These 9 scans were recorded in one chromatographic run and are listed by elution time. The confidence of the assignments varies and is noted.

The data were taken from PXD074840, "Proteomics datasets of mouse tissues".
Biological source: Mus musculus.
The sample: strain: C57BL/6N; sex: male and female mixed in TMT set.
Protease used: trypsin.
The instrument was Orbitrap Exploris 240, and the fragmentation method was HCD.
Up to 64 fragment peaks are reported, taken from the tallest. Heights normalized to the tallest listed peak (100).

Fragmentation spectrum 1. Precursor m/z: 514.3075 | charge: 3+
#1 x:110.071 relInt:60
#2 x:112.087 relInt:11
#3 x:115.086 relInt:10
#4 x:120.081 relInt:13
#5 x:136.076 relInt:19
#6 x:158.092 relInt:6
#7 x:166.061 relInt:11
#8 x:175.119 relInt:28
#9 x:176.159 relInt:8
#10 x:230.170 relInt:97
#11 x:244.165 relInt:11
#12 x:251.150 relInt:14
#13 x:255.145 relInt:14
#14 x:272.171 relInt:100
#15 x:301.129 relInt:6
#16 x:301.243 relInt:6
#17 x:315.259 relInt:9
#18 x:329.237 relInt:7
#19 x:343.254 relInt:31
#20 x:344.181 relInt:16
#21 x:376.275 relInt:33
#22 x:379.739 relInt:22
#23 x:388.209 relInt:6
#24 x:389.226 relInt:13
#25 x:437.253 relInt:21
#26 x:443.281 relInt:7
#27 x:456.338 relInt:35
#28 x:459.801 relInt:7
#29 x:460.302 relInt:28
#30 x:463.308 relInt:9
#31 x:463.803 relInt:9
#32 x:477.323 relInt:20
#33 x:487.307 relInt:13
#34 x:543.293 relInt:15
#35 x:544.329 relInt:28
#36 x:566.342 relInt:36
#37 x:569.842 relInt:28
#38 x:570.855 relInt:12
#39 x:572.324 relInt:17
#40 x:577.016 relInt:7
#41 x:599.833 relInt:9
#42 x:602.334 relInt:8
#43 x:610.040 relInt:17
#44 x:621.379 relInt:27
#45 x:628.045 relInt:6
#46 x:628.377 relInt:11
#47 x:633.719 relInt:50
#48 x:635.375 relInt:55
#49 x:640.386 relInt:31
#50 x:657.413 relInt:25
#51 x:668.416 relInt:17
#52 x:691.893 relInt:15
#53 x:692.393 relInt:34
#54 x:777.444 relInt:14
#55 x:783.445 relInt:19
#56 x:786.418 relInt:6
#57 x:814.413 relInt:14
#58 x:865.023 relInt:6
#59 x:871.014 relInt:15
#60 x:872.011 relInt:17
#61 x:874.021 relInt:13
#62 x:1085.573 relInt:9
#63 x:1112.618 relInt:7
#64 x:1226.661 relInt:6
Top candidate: (+229.16)-LLPDDK(+229.16)EPR (high); or (+229.16)-ILPDDK(+229.16)EPR (very low)
These differ only by I and L, which have the same mass.
Formula: C63[13C]8H119N15[15N]2O20
Explained intensity: 42%
Observed mass: 1539.901 Da
Interpreted peaks (best match): immonium R-NH3 = 112.087 | y1-NH3 = 158.092 | y1 = 175.119 | cleaved tag = 230.170 | y2-NH3 = 255.145 | y2 = 272.171 | a1 = 315.259 | b1 = 343.254 | y4++ = 379.739 | y5++ = 437.253 | b2 = 456.338 | y7++ = 543.293 | b6++ = 570.855 | y8++ = 599.833 | DK(+229.16)E internal = 602.334 | b7++ = 635.375 | b4 = 668.416 | b5 = 783.445 | PDDK(+229.16)E internal = 814.413 | y7 = 1085.573

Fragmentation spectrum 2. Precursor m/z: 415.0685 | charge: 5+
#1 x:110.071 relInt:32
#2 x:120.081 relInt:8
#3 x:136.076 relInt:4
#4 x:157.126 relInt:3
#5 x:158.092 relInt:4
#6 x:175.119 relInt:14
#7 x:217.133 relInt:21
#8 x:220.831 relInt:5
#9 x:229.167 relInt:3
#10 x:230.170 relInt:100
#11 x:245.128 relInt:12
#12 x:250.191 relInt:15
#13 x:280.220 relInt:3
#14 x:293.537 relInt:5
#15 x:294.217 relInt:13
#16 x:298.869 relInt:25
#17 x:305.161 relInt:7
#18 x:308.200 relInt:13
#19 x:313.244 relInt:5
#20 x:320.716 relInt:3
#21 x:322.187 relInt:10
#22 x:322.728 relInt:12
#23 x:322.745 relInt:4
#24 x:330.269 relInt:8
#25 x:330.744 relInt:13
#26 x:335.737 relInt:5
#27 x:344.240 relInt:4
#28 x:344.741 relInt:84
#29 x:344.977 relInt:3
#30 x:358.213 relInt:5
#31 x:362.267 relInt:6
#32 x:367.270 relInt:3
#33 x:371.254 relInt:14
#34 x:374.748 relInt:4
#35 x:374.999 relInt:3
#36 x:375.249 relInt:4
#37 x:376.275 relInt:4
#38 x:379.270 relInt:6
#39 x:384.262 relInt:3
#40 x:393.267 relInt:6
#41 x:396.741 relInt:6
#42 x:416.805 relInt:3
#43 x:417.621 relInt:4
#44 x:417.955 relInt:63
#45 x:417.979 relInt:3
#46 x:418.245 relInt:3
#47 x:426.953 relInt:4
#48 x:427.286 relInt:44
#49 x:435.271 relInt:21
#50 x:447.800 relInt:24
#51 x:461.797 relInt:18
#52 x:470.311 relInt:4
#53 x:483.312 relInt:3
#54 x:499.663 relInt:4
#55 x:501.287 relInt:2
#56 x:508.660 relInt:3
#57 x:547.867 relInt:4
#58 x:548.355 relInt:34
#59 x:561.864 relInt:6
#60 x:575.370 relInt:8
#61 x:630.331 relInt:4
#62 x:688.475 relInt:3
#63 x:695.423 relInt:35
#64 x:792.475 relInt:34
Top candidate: (+229.16)-K(+229.16)TPHK(+229.16)PFLLFR (very high)
Formula: C92[13C]12H166N21[15N]3O19
Explained intensity: 66%
Observed mass: 2070.306 Da
Interpreted peaks: immonium H = 110.071 | immonium F = 120.081 | y1-NH3 = 158.092 | y1 = 175.119 | PF-CO internal = 217.133 | cleaved tag = 230.170 | PF internal = 245.128 | b1++ = 294.217 | y2-NH3 = 305.161 | b4+++ = 308.200 | y2 = 322.187 | b2-H2O++ = 335.737 | b2++ = 344.741 | PFL internal = 358.213 | b3-H2O++ = 384.262 | b3++ = 393.267 | y6++ = 396.741 | y3-NH3 = 418.245 | b5+++ = 427.286 | y3 = 435.271 | b4++ = 461.797 | b7+++ = 508.660 | y4 = 548.355 | y7++ = 575.370 | b2 = 688.475 | y5 = 695.423 | y6 = 792.475

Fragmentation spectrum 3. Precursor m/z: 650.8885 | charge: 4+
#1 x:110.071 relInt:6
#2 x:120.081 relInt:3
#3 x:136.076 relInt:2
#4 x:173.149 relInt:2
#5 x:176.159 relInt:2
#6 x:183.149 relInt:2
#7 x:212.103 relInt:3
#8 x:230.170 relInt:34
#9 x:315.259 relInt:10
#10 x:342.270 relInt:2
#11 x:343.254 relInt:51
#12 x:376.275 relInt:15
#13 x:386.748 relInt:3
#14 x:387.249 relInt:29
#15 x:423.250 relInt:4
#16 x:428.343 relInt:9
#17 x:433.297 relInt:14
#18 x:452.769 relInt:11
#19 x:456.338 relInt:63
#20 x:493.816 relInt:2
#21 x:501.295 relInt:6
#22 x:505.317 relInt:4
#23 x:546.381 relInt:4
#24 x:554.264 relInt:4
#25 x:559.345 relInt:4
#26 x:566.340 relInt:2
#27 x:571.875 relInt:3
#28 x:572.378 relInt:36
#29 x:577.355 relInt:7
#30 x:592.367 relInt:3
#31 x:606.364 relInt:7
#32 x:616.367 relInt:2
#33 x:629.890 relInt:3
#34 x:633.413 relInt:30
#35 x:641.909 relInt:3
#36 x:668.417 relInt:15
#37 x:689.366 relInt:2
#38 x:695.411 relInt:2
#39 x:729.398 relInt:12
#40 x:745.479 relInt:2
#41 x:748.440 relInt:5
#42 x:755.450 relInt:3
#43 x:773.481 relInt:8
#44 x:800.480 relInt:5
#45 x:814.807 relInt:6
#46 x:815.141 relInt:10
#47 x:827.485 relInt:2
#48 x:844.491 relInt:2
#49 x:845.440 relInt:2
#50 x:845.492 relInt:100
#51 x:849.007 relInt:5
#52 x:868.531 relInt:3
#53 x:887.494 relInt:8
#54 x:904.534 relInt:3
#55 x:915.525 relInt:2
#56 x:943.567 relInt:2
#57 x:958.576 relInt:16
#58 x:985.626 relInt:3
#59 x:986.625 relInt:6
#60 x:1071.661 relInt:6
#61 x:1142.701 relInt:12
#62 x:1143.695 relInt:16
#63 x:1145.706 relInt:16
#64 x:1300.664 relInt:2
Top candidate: (+229.16)-AK(+229.16)DMPPLMDPALK(+229.16)EK(+229.16) (very high)
Formula: C106[13C]16H206N22[15N]4O30S2
Explained intensity: 27%
Observed mass: 2599.525 Da
Interpreted peaks: cleaved tag = 230.170 | y1 = 376.275 | b3++ = 387.249 | b4++ = 452.769 | b5++ = 501.295 | y2 = 505.317 | PPLMD internal = 554.264 | y11+++ = 566.340 | y6++ = 572.378 | b7++ = 606.364 | y7++ = 629.890 | y8++ = 695.411 | b9++ = 729.398 | y10++ = 800.480 | y11++ = 849.007 | b4 = 904.534
Probable co-eluting peptide: (+229.16)-LIPDSIGK(+229.16)/2 at m/z 650.92, with y2 = 433.297 | b2 = 456.338 | y3 = 546.381 | y4 = 633.413 | b4 = 668.417 | y5 = 748.440 | b5 = 755.450 | y6 = 845.492 | b6 = 868.531 | y7 = 958.576

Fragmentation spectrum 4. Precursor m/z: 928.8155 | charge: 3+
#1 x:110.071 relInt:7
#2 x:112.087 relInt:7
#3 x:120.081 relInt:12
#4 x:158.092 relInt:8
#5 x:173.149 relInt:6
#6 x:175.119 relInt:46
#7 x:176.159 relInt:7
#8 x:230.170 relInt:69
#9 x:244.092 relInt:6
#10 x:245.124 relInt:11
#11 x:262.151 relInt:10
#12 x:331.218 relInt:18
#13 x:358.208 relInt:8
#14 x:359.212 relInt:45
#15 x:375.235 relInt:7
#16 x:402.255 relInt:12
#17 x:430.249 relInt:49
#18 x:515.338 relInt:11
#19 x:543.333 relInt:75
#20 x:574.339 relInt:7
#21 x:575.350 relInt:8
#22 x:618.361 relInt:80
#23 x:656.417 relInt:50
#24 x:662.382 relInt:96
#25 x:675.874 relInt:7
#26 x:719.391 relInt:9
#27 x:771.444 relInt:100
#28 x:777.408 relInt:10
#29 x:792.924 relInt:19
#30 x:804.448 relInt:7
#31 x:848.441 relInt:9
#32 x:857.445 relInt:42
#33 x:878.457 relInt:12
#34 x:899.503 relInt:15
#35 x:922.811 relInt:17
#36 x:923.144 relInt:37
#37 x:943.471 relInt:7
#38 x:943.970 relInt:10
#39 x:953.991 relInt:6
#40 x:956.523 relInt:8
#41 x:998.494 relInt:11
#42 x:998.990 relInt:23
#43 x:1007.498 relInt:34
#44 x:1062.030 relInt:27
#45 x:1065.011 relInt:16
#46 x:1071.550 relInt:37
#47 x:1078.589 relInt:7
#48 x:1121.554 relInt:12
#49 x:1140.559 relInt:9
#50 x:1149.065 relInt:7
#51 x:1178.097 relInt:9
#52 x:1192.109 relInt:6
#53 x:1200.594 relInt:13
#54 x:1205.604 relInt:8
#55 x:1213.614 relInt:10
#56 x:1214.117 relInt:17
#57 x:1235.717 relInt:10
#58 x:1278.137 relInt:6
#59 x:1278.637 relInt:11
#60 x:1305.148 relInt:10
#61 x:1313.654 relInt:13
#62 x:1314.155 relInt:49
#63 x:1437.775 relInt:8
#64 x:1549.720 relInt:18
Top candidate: (+229.16)-EALIDQGDEFSDK(+229.16)TDSSLLSR (very high)
Formula: C113[13C]8H196N28[15N]2O44
Explained intensity: 90%
Observed mass: 2783.425 Da
Interpreted peaks: immonium R-NH3 = 112.087 | immonium F = 120.081 | y1-NH3 = 158.092 | y1 = 175.119 | cleaved tag = 230.170 | DQ internal = 244.092 | y2-NH3 = 245.124 | y2 = 262.151 | a1 = 331.218 | y3-NH3 = 358.208 | b1 = 359.212 | y3 = 375.235 | a2 = 402.255 | b2 = 430.249 | a3 = 515.338 | b3 = 543.333 | DK(+229.16)T internal = 574.339 | y5 = 575.350 | y9++ = 618.361 | b4 = 656.417 | y6 = 662.382 | y10++ = 675.874 | y11++ = 719.391 | b5 = 771.444 | y7 = 777.408 | y12++ = 792.924 | y13-H2O++ = 848.441 | y13++ = 857.445 | y8 = 878.457 | b6 = 899.503 | p-H2O+++ = 922.811 | p-NH3+++ = 923.144 | y15++ = 943.471 | y15++ 13C = 943.970 | b13++ = 953.991 | b7 = 956.523 | y16-H2O++ = 998.494 | y16-NH3++ = 998.990 | y16++ = 1007.498 | b15++ = 1062.030 | y17++ = 1065.011 | b8 = 1071.550 | y18++ = 1121.554 | b17++ = 1149.065 | y19++ = 1178.097 | b9 = 1200.594 | b18++ = 1205.604 | y20++ = 1213.614 | y20++ 13C = 1214.117 | y9 = 1235.717 | y11 = 1437.775 | b12 = 1549.720

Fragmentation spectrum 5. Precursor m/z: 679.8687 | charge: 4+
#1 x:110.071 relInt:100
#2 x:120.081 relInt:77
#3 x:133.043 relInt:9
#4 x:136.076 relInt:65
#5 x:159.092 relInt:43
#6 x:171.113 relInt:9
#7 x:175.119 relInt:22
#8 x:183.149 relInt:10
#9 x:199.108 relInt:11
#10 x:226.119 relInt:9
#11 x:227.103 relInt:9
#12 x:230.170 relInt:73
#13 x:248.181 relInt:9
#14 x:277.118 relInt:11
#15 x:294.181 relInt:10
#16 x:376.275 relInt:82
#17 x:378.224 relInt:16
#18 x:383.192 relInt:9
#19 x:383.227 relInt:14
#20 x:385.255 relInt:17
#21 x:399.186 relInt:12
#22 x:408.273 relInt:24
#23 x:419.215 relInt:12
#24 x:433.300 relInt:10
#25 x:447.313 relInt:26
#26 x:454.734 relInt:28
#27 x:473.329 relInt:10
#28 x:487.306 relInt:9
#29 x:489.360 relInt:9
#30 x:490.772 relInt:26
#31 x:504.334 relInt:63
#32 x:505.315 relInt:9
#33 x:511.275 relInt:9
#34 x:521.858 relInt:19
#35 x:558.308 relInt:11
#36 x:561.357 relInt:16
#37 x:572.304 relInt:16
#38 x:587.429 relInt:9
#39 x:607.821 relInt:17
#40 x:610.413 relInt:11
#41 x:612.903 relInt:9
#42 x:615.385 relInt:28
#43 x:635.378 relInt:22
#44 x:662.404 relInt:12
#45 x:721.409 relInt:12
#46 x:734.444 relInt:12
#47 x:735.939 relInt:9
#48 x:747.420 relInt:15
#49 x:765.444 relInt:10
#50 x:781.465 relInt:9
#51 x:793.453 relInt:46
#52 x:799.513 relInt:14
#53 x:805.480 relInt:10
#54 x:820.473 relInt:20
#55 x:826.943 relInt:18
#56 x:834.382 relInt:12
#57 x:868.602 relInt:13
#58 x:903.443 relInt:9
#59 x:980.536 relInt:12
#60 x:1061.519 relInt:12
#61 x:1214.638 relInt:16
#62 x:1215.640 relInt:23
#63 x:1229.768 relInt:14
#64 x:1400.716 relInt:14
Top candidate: (+229.16)-HLLGDTNYAWPTAEIAVMGAK(+229.16) (very high)
Formula: C118[13C]8H196N28[15N]2O34S
Explained intensity: 52%
Observed mass: 2715.446 Da
Interpreted peaks: immonium H = 110.071 | immonium Y = 136.076 | immonium W = 159.092 | LG internal = 171.113 | PT internal = 199.108 | cleaved tag = 230.170 | y1 = 376.275 | b5++ = 383.227 | PTAE internal = 399.186 | y2 = 447.313 | y3-NH3 = 487.306 | b7++ = 490.772 | y3 = 504.334 | b8++ = 572.304 | b9++ = 607.821 | y4 = 635.378 | y5 = 734.444 | b5 = 765.444 | y6 = 805.480 | b7 = 980.536 | b9 = 1214.638 | b9 13C = 1215.640 | b10 = 1400.716
Probable co-eluting peptide: (+229.16)-YTLNVLEDLGEGQK(+229.16)/3 at m/z 679.71, with y3 = 561.357 | b4 = 721.409 | y5 = 747.420 | b5 = 820.473

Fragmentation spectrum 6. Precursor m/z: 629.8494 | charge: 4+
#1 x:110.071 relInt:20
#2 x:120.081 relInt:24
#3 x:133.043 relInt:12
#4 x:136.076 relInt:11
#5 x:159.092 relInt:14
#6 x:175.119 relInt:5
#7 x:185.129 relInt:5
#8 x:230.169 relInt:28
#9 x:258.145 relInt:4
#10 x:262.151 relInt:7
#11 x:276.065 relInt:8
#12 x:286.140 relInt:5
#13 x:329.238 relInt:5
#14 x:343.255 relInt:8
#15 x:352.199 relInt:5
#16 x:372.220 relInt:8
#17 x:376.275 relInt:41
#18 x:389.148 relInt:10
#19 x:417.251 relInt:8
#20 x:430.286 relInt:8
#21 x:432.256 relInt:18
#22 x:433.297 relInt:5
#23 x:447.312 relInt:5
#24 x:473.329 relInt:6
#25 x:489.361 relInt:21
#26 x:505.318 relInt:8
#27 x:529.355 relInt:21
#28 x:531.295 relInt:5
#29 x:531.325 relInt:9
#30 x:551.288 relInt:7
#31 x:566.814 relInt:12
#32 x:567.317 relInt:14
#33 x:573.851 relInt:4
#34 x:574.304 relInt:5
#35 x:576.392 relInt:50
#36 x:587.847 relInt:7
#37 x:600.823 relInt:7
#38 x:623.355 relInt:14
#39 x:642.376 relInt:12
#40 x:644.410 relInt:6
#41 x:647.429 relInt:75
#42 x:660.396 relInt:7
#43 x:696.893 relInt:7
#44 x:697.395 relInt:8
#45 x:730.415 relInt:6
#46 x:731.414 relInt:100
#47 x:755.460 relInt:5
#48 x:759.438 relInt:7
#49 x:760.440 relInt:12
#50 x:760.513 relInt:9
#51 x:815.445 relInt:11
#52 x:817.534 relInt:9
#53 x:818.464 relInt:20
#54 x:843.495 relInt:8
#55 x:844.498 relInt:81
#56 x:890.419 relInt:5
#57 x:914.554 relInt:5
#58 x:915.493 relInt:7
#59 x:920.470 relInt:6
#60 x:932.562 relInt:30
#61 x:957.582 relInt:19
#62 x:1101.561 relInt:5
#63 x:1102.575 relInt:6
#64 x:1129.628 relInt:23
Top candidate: (+229.16)-VLSMTGVGQTLVWC(+57.02)LHK(+229.16)E (very high)
Formula: C107[13C]8H188N26[15N]2O30S2
Explained intensity: 19%
Observed mass: 2515.368 Da
Interpreted peaks: immonium H = 110.071 | immonium C(cam) = 133.043 | immonium W = 159.092 | cleaved tag = 230.169 | b1 = 329.238 | y2 = 505.318 | b3 = 529.355 | y6++ = 551.288 | y7++ = 600.823 | y3 = 642.376 | b4 = 660.396 | y4 = 755.460 | b6 = 818.464 | y5 = 915.493 | y6 = 1101.561

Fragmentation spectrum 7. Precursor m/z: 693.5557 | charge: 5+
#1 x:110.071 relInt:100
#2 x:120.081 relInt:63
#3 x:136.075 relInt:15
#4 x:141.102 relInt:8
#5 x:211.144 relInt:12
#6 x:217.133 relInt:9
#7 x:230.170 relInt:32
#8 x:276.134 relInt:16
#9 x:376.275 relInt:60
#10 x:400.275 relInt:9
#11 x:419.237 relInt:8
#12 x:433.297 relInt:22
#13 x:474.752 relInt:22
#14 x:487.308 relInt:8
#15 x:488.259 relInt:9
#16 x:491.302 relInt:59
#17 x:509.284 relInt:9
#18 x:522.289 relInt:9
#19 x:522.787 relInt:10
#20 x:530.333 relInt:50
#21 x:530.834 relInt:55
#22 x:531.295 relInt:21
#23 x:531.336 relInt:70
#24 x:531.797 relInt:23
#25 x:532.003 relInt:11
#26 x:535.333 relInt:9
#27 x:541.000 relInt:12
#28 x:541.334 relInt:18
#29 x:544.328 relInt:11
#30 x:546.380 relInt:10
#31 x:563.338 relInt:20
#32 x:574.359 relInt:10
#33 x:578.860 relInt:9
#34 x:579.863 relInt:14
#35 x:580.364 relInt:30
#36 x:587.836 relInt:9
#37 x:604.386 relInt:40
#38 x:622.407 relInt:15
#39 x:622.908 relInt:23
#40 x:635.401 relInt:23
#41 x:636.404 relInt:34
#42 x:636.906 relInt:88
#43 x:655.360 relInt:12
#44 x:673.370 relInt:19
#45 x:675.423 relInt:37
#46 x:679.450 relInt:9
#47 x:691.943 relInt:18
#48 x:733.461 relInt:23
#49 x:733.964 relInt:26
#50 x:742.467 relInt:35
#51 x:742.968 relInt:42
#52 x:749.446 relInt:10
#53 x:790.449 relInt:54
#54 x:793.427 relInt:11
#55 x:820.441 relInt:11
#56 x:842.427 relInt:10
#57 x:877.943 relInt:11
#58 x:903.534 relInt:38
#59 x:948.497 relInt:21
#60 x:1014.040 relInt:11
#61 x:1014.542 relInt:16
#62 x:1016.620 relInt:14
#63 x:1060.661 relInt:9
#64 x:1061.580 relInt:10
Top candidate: (+229.16)-GIYETPAGTILYHAHLDIEAFTM(+15.99)DREVR (low)
Observed mass: 3462.742 Da
Interpreted peaks: immonium H = 110.071 | immonium F = 120.081 | immonium Y = 136.075 | cleaved tag = 230.170 | b2 = 400.275 | b3 = 563.338 | b5 = 793.427

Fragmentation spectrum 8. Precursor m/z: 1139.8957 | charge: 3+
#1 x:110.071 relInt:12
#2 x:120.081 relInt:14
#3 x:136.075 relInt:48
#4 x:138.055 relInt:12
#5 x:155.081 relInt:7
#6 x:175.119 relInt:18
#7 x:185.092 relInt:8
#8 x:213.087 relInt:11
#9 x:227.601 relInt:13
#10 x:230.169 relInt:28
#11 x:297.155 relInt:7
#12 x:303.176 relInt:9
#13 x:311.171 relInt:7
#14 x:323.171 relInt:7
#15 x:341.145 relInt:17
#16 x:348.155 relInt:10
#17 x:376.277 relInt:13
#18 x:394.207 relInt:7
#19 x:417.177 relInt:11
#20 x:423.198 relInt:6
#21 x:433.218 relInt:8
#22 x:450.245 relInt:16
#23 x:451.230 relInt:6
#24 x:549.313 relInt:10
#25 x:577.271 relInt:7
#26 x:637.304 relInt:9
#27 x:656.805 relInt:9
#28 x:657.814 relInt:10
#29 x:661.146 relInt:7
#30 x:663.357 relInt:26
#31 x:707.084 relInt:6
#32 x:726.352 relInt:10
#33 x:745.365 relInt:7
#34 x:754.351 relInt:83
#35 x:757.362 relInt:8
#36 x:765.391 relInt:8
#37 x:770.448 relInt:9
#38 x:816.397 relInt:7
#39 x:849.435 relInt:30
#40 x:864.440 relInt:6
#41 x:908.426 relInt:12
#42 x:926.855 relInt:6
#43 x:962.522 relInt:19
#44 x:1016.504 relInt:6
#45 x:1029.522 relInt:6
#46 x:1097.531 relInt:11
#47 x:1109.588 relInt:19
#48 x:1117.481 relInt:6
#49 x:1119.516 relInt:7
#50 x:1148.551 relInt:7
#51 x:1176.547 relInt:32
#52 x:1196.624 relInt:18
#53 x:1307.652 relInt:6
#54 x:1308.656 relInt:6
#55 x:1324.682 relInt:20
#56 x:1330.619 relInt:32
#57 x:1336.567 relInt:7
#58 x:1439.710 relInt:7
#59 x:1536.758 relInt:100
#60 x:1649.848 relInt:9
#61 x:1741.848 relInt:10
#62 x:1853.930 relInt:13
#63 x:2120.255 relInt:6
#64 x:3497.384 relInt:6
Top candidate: (+42.01)-AAYSYRPGPGGGPGPAAGAALPDQSFLWNVFQR (very high)
Formula: C157H225N43O44
Explained intensity: 74%
Observed mass: 3416.665 Da
Interpreted peaks: immonium F = 120.081 | immonium Y = 136.075 | PG internal = 155.081 | y1 = 175.119 | b2 = 185.092 | PD internal = 213.087 | GPAA internal = 297.155 | y2 = 303.176 | PGPA internal = 323.171 | PDQ internal = 341.145 | b3 = 348.155 | PGPAA internal = 394.207 | b4-H2O = 417.177 | PGPGGG internal = 423.198 | y3-NH3 = 433.218 | y3 = 450.245 | PGPAAG internal = 451.230 | y4 = 549.313 | b13++ = 637.304 | b14-H2O++ = 656.805 | y5 = 663.357 | a6 = 726.352 | b6 = 754.351 | y6 = 849.435 | b8 = 908.426 | y7 = 962.522 | y8 = 1109.588 | b11 = 1119.516 | a12 = 1148.551 | b12 = 1176.547 | y9 = 1196.624 | y10-NH3 = 1307.652 | y10-NH3 13C = 1308.656 | y10 = 1324.682 | b14 = 1330.619 | y11 = 1439.710 | y12 = 1536.758 | y13 = 1649.848

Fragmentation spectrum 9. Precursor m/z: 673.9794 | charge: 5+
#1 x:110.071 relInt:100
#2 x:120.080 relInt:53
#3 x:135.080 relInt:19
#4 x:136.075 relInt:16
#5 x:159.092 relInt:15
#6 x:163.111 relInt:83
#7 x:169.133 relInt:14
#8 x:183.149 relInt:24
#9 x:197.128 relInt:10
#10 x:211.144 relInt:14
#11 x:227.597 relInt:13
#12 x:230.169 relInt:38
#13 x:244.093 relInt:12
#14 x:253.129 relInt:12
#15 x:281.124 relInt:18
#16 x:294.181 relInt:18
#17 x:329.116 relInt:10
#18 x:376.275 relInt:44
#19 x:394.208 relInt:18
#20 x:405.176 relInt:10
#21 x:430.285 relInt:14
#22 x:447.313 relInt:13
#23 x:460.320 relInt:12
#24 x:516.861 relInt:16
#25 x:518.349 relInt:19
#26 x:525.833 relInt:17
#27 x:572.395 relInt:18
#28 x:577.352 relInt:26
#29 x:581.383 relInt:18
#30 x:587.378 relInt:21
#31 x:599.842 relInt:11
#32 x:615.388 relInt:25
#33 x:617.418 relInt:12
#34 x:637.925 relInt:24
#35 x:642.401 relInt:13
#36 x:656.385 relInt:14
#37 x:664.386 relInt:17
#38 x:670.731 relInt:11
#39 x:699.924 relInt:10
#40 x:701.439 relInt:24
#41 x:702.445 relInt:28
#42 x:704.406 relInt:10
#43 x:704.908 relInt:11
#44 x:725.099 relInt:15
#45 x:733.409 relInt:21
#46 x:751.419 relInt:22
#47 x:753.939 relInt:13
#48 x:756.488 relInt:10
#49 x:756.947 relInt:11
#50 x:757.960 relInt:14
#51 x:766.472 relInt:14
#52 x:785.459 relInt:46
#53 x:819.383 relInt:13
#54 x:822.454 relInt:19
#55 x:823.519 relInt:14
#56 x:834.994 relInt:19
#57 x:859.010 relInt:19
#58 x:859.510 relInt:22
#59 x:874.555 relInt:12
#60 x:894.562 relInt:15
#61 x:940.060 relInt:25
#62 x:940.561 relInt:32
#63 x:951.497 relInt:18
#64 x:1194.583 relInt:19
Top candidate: (+229.16)-AMSQDGASQFQEVILQELELSVK(+229.16)K(+229.16) (high)
Formula: C140[13C]12H252N33[15N]3O46S
Explained intensity: 21%
Observed mass: 3364.861 Da
Interpreted peaks: immonium F = 120.080 | cleaved tag = 230.169 | y1 = 376.275 | y4++ = 460.320 | y5++ = 516.861 | y6++ = 581.383 | y7++ = 637.925 | y8++ = 702.445 | y9-NH3++ = 757.960 | y9++ = 766.472 | b6 = 819.383